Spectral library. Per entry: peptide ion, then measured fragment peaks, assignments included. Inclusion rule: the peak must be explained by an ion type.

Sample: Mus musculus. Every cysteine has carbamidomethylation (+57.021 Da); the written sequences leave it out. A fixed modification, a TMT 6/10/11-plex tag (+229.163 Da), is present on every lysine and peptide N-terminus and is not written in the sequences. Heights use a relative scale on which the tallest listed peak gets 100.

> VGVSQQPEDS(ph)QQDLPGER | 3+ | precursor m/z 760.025
m/z:175.12 abundance:34 ann:y1+
m/z:230.17 abundance:100 ann:cleaved tag
m/z:329.24 abundance:25 ann:b1+
m/z:342.13 abundance:17 ann:PED internal
m/z:386.26 abundance:57 ann:b2+
m/z:441.21 abundance:29 ann:y4-NH3+
m/z:457.33 abundance:30 ann:a3+
m/z:458.24 abundance:99 ann:y4+
m/z:485.33 abundance:78 ann:b3+
m/z:554.35 abundance:26 ann:b4-H2O+
m/z:571.32 abundance:60 ann:y5+
m/z:572.36 abundance:43 ann:b4+
m/z:672.43 abundance:21 ann:a5+
m/z:686.35 abundance:18 ann:y6+
m/z:700.42 abundance:46 ann:b5+
m/z:800.49 abundance:17 ann:a6+
m/z:828.48 abundance:35 ann:b6+
m/z:1126.52 abundance:18 ann:y10-H3PO4+
Conf.: firm

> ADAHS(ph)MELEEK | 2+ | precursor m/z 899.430
m/z:110.07 abundance:21 ann:imm H
m/z:230.17 abundance:100 ann:cleaved tag
m/z:273.21 abundance:9 ann:a1+
m/z:301.21 abundance:9 ann:b1+
m/z:376.28 abundance:34 ann:y1+
m/z:416.24 abundance:62 ann:b2+
m/z:459.28 abundance:7 ann:a3+
m/z:487.27 abundance:18 ann:b3+
m/z:505.32 abundance:18 ann:y2+
m/z:596.34 abundance:11 ann:a4+
m/z:624.33 abundance:9 ann:b4+
m/z:634.36 abundance:9 ann:y3+
m/z:693.35 abundance:10 ann:b5-H3PO4+
m/z:747.45 abundance:9 ann:y4+
m/z:824.40 abundance:5 ann:b6-H3PO4+
m/z:850.44 abundance:12 ann:p-H3PO4++
m/z:953.44 abundance:9 ann:b7-H3PO4+
m/z:1007.53 abundance:5 ann:y6+
m/z:1076.55 abundance:10 ann:y7-H3PO4+
m/z:1213.61 abundance:6 ann:y8-H3PO4+
Conf.: firm